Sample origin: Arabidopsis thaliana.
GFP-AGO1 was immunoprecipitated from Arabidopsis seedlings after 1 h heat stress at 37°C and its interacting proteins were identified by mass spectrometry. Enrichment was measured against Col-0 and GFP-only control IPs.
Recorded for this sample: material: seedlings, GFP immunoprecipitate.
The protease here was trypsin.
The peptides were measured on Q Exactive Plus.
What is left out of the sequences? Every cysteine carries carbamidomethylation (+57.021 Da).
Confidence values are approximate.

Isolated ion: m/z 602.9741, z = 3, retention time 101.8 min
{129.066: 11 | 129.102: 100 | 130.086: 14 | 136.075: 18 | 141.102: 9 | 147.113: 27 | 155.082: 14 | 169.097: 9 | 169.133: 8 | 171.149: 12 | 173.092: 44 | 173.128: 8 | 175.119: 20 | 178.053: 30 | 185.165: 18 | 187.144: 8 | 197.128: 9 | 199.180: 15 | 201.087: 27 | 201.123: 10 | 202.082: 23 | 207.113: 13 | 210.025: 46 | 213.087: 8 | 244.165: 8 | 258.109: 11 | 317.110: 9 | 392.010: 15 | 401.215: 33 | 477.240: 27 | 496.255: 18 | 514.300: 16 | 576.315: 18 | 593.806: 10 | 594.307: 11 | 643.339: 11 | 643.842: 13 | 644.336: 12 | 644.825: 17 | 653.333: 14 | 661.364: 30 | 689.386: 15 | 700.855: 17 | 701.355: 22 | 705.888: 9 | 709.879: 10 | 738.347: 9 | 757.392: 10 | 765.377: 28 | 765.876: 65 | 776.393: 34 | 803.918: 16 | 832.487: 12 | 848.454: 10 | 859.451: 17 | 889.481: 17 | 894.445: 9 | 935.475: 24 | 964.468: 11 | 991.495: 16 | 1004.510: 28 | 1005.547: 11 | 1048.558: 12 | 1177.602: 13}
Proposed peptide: AESTIQELSSESERLK (99%)
Formula: C74H127N21O31
Intensity explained: 30%
Bond coverage: 8 of 15
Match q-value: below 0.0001
Order not shown by the fragments: A1-E2, S3-T4, S10-L15
Matched peaks:
{129.066: 11 "none" | 129.102: 100 "y1-H2O" | 130.086: 14 "y1-NH3" | 136.075: 18 "none" | 141.102: 9 "none" | 147.113: 27 "y1" | 155.082: 14 "none" | 169.097: 9 "none" | 169.133: 8 "none" | 171.149: 12 "none" | 173.092: 44 "a2" | 173.128: 8 "none" | 175.119: 20 "none" | 178.053: 30 "none" | 185.165: 18 "none" | 187.144: 8 "none" | 197.128: 9 "none" | 199.180: 15 "none" | 201.087: 27 "b2" | 201.123: 10 "none" | 202.082: 23 "none" | 207.113: 13 "none" | 210.025: 46 "none" | 213.087: 8 "none" | 244.165: 8 "none" | 258.109: 11 "none" | 317.110: 9 "none" | 392.010: 15 "none" | 401.215: 33 "none" | 477.240: 27 "none" | 496.255: 18 "none" | 514.300: 16 "none" | 576.315: 18 "none" | 593.806: 10 "none" | 594.307: 11 "none" | 643.339: 11 "none" | 643.842: 13 "none" | 644.336: 12 "y11-H2O(2+)" | 644.825: 17 "y11-NH3(2+)" | 653.333: 14 "y11(2+)" | 661.364: 30 "none" | 689.386: 15 "none" | 700.855: 17 "none" | 701.355: 22 "y12-NH3(2+)" | 705.888: 9 "none" | 709.879: 10 "y12(2+)" | 738.347: 9 "none" | 757.392: 10 "none" | 765.377: 28 "none" | 765.876: 65 "none" | 776.393: 34 "none" | 803.918: 16 "y14(2+)" | 832.487: 12 "none" | 848.454: 10 "y7" | 859.451: 17 "none" | 889.481: 17 "none" | 894.445: 9 "none" | 935.475: 24 "y8" | 964.468: 11 "none" | 991.495: 16 "none" | 1004.510: 28 "none" | 1005.547: 11 "none" | 1048.558: 12 "y9" | 1177.602: 13 "y10"}